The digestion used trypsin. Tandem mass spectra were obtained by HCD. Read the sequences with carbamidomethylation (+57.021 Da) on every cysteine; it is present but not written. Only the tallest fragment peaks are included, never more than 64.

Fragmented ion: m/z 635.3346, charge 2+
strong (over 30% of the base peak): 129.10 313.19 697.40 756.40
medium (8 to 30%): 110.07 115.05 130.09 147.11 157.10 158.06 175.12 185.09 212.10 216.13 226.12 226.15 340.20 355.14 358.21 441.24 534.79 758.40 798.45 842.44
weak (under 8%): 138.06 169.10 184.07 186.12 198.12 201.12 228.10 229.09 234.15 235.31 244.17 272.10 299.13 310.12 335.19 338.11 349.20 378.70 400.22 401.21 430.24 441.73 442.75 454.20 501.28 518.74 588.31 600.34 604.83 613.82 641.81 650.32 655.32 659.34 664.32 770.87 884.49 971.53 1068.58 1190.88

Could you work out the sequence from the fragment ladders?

Precursor neutral mass is 1268.655 Da (m/z 635.3346, charge state 2+).

We read the y series from the C-terminus, starting from water plus a proton (19.018):
y1 175.12: +156.10 = R
y(n) 430.24: +255.12 = an open gap
y(n) 501.28: +71.04 = A
y(n) 588.31: +87.03 = S
y(n) 659.34: +71.03 = A
y(n) 756.40: +97.06 = P
y(n) 884.49: +128.09 = K
y(n) 971.53: +87.04 = S
y(n) 1068.58: +97.05 = P
MH+ minus the last y ion: 201.08 = a gap (could be N + S, in either order)

We read the b series from the N-terminus, starting from a proton (1.007):
b(n) 115.05: +114.04 = possibly N, or G + G
b(n) 299.13: +184.08 = a gap (could be P + S, in either order)

From b 115.05, y 1068.58 and the neutral mass: 87.04 = S

These steps get as far as [114.04 Da]SPSKPASA[255.12 Da]R, leaving the gaps open.

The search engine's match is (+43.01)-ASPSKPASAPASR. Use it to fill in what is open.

(+43.01)-A accounts for the 114.04 gap (calc. 114.043).
PAS accounts for the 255.12 gap (calc. 255.122).
The peptide's calculated mass is 1268.647 Da.

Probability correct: 0.90
Peak labels: 115.05 is b1, 175.12 is y1, 184.07 is b2-H2O, 299.13 is b3, 313.19 is int(PSK), 378.70 is y8²⁺, 400.22 is int(SPSK), 430.24 is y4, 442.75 is y9²⁺, 501.28 is y5, 534.79 is y11²⁺, 588.31 is y6, 659.34 is y7, 756.40 is y8, 884.49 is y9, 971.53 is y10, 1068.58 is y11